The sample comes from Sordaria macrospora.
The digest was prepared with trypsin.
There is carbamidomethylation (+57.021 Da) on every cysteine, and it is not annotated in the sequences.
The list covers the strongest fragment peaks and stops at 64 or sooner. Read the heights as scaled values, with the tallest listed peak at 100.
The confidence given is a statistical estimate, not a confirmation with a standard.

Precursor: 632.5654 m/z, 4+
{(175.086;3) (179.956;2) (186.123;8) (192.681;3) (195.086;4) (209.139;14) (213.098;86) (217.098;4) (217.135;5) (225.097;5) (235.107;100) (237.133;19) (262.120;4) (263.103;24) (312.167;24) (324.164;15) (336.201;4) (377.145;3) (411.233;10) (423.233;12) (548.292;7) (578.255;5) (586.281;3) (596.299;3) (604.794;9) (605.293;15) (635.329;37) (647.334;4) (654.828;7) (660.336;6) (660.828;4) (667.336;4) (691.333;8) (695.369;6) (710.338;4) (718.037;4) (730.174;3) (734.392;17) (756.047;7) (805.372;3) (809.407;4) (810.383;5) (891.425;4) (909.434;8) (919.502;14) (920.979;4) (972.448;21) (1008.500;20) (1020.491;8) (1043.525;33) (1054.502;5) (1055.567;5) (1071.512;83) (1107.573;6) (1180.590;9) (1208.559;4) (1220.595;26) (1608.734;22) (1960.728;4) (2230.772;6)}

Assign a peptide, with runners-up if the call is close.
DFNPDRLNVHVGEDGKVSHVVHG
Posterior probability: 99%
Other candidates: nothing close

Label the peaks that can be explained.
213.098 -> y(2), 312.167 -> y(3), 411.233 -> y(4), 548.292 -> y(5), 635.329 -> y(6), 734.392 -> y(7), 919.502 -> y(9), 1220.595 -> y(12), 660.336 -> y(13)++, 263.103 -> b(2), 377.145 -> b(3), 972.448 -> b(8), 1071.512 -> b(9), 1208.559 -> b(10), 604.794 -> b(10)++, 1608.734 -> b(14), 195.086 -> y(2)-H2O, 423.233 -> y(8)-NH3++, 1054.502 -> b(9)-NH3, 235.107 -> a(2), 1043.525 -> a(9), 186.123 -> internal GK, 209.139 -> internal VH-CO, 225.097 -> internal SH, 237.133 -> internal VH, 262.120 -> internal FN, 324.164 -> internal VSH, 336.201 -> internal VHV

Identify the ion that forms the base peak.
That's a(2) at m/z 235.107, in other words the first 2 residues (DF), charge 1+, minus CO.

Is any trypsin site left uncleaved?
Yes, 2; the enzyme did not cut after R6 and K16.